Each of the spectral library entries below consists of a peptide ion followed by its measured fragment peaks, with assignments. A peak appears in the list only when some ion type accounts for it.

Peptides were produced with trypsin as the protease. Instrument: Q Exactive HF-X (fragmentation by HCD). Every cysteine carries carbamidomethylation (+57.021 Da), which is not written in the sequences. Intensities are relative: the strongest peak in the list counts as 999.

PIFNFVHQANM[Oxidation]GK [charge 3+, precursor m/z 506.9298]
#1 [101.0728, 119] = imm(Q)
#2 [104.0547, 277] = imm(M)
#3 [110.0731, 433] = imm(H)
#4 [120.0826, 660] = imm(F)
#5 [129.1041, 535] = y1-H2O
#6 [130.0882, 242] = y1-NH3
#7 [147.1148, 434] = y1
#8 [183.1518, 999] = a2
#9 [204.1379, 112] = y2
#10 [211.1467, 245] = b2
#11 [401.1882, 133] = y7++
#12 [536.2542, 149] = y5
#13 [619.3295, 132] = b5
#14 [622.8222, 189] = y11-CH4SO++
#15 [654.8214, 351] = y11++
#16 [737.3766, 134] = y7-CH4SO
#17 [801.3773, 255] = y7
How sure: very strong, 99%

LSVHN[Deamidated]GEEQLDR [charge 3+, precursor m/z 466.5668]
#1 [101.0728, 256] = imm(Q)
#2 [102.0568, 277] = imm(E)
#3 [110.0731, 494] = imm(H)
#4 [173.1310, 999] = a2
#5 [175.1215, 760] = y1
#6 [201.1261, 388] = b2
#7 [290.1499, 420] = y2
#8 [324.1707, 181] = int SVH
#9 [403.2356, 742] = y3
#10 [514.2696, 219] = y4-NH3
#11 [531.2954, 413] = y4
#12 [540.7462, 229] = y9-H2O++
#13 [541.2410, 203] = y9-NH3++
#14 [549.7518, 344] = y9++
#15 [634.2918, 151] = y11-NH3++
#16 [642.8018, 194] = y11++
#17 [660.3423, 161] = y5
#18 [738.3481, 206] = b7
#19 [961.4343, 204] = y8
How sure: strong, 95%

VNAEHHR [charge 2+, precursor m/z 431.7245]
#1 [102.0566, 190] = imm(E)
#2 [110.0729, 291] = imm(H)
#3 [158.0939, 132] = y1-NH3
#4 [175.1211, 667] = y1
#5 [186.0895, 128] = int NA
#6 [197.0945, 174] = b2-NH3
#7 [214.1221, 596] = b2
#8 [285.1593, 180] = b3
#9 [295.1530, 93] = y2-NH3
#10 [312.1823, 492] = y2
#11 [325.1664, 295] = y5++
#12 [373.6772, 170] = y6-NH3++
#13 [382.1885, 999] = y6++
#14 [422.7154, 110] = precursor-H2O++
#15 [449.2422, 580] = y3
#16 [578.2883, 463] = y4
#17 [649.3259, 978] = y5
#18 [763.3640, 459] = y6
How sure: very strong, 99%